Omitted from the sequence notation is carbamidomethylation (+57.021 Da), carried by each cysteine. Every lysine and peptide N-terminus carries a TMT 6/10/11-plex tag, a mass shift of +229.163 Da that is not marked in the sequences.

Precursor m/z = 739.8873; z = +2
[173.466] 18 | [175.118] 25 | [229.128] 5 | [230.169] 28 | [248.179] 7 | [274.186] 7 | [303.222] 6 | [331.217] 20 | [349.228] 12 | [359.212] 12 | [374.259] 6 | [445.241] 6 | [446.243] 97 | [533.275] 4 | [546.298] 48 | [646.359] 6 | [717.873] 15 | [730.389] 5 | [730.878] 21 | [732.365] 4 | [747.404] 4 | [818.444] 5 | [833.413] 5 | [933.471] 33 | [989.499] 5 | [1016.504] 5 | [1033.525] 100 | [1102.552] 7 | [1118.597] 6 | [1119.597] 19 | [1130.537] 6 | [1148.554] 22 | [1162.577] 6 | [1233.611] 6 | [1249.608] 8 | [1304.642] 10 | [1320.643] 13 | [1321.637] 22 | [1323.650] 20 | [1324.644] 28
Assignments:
y1 +R	175.118
y5	546.298
y7 +AD	732.365
y8 +T	833.413
y10 +SL	1033.525
y11 +N[Deamidated]	1148.554
b1 +T	331.217
b2 +N[Deamidated]	446.243
b3 +S	533.275
b4 +L	646.359
b5 +T	747.404
b6 +A	818.444
b7 +D	933.471
b9 +TQ	1162.577
b10 +A	1233.611
b11 +A	1304.642
y2-NH3	229.128
y11-H2O	1130.537
b8-H2O	1016.504
a1	303.222
precursor-H2O^2	730.878
whole tag	230.169
Assignment: TN[Deamidated]SLTADTQAAR [99%]
Mods: deamidation on N2
Chemical formula: C57[13C]4H104N17[15N]O24
Theoretical neutral mass: 1477.7575 Da
Share of listed intensity explained: 68%
Cleavages seen: 10 of 11
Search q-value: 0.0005
Organism: Chaetomium thermophilum

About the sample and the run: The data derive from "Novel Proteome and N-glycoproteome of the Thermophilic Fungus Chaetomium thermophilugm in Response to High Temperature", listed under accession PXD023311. This one is from Thermochaetoides thermophila. Conditions of this sample: strain: CGMCC 3.17990; material: mycelium; medium: CCM medium; time: 3 days growth; temperature: 30, 50 and 55 °C mixed in one TMT set; fraction: 5. Cleaved with trypsin. Instrument and fragmentation method: Q Exactive Plus, HCD.